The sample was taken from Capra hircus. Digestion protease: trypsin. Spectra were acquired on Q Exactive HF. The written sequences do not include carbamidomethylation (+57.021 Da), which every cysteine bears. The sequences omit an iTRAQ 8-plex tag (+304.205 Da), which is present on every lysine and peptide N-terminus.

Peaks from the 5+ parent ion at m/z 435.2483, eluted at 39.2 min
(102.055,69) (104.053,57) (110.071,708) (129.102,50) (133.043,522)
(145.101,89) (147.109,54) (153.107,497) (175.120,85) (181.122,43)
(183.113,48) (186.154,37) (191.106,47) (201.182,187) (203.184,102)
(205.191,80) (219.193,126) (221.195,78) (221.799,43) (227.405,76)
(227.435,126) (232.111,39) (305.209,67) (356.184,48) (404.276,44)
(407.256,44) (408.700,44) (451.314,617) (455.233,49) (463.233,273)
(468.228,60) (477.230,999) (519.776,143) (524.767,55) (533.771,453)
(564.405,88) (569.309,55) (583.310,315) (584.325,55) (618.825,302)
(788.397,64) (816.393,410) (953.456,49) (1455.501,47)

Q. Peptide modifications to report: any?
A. No, none to report.

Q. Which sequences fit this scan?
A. EMGGHHIVALCVLK, probability 99%

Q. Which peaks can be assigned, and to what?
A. 451.314 (y1); 564.405 (y2); 816.393 (b5); 408.700 (b5++); 953.456 (b6); 477.230 (b6++); 533.771 (b7++); 356.184 (b7+++); 583.310 (b8++); 618.825 (b9++); 468.228 (b6-H2O++); 524.767 (b7-H2O++); 788.397 (a5); 102.055 (immonium E); 104.053 (immonium M); 110.071 (immonium H); 133.043 (immonium C(cam)); 305.209 (intact tag)

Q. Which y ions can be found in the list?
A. y1 and y2.